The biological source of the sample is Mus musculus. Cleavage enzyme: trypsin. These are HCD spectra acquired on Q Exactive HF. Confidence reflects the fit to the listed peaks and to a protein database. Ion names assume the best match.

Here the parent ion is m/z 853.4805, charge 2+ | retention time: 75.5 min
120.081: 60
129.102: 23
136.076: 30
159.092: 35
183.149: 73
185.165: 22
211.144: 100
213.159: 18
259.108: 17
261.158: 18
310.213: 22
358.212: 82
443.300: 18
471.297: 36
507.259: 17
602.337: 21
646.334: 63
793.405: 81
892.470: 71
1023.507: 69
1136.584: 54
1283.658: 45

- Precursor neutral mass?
  It comes to 1704.946 Da, via (m/z − 1.00728) × 2.

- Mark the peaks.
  {"imm F": 120.081, "internal LP-CO": 183.149, "a2": 185.165, "internal LP": 211.144, "b2": 213.159, "internal LF": 261.158, "b3": 310.213, "internal PLF": 358.212, "internal LPLF": 471.297, "internal PLFLM": 602.337, "y6": 646.334, "y7": 793.405, "y8": 892.470, "y9": 1023.507, "y10": 1136.584, "y11": 1283.658}

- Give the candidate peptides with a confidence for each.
    VLPLFLMVFPGMVSR, 0.99

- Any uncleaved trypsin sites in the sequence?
  Missed cleavages: none.

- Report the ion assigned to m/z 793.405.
  m/z 793.405 is assigned as y7, that is, the last 7 residues (FPGMVSR), charge 1+.